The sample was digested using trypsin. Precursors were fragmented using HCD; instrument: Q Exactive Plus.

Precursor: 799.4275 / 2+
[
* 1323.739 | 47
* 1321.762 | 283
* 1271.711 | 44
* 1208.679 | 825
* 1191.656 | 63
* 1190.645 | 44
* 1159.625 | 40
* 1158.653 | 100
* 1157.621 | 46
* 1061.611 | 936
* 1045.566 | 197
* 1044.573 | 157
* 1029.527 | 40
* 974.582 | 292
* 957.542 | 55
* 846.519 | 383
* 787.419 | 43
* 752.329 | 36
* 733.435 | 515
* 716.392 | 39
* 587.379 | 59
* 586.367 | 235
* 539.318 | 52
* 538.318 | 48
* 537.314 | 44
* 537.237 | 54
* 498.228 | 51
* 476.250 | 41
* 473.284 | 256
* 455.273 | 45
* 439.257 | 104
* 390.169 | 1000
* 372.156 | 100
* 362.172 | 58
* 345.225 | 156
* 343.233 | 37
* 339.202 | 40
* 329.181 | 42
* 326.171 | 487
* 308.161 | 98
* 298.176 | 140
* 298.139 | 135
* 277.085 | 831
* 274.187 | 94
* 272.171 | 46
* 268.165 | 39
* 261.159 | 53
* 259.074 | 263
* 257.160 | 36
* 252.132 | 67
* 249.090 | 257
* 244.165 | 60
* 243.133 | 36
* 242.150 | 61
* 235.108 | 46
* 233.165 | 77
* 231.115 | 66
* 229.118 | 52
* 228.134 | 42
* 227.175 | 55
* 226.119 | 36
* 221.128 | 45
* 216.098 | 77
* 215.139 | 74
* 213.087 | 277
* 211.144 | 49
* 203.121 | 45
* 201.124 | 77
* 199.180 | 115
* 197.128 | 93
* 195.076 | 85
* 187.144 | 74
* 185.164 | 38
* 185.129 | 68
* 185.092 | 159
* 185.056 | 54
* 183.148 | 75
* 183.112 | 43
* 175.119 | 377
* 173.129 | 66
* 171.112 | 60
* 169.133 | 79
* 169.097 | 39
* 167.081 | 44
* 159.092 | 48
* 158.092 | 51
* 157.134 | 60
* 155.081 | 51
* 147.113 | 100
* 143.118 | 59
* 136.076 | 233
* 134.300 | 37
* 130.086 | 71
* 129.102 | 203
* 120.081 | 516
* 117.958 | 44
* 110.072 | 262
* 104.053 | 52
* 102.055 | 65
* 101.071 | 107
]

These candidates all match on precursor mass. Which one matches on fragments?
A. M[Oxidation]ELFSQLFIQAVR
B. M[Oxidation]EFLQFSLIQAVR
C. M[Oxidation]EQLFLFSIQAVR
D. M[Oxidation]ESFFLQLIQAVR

Answer: A, M[Oxidation]ELFSQLFIQAVR. The matched b and y ions number 15 for A, 9 for B, 7 for C and 7 for D.

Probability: 99%
Assignments: 175.119 = y1; 274.187 = y2; 345.225 = y3; 473.284 = y4; 586.367 = y5; 733.435 = y6; 846.519 = y7; 974.582 = y8; 1061.611 = y9; 1208.679 = y10; 1321.762 = y11; 277.085 = b2; 390.169 = b3; 537.237 = b4; 752.329 = b6; 158.092 = y1-NH3; 257.160 = y2-NH3; 455.273 = y4-H2O; 1191.656 = y10-NH3; 213.087 = b2-CH4SO; 259.074 = b2-H2O; 326.171 = b3-CH4SO; 372.156 = b3-H2O; 249.090 = a2; 362.172 = a3; 143.118 = int(AV-CO); 171.112 = int(AV); 215.139 = int(EL-CO); 216.098 = int(SQ); 233.165 = int(LF-CO); 235.108 = int(FS); 242.150 = int(QL); 243.133 = int(EL); 261.159 = int(LF); 329.181 = int(SQL); 476.250 = int(LFSQ); 101.071 = Imm-Q; 102.055 = Imm-E; 104.053 = Imm-M; 120.081 = Imm-F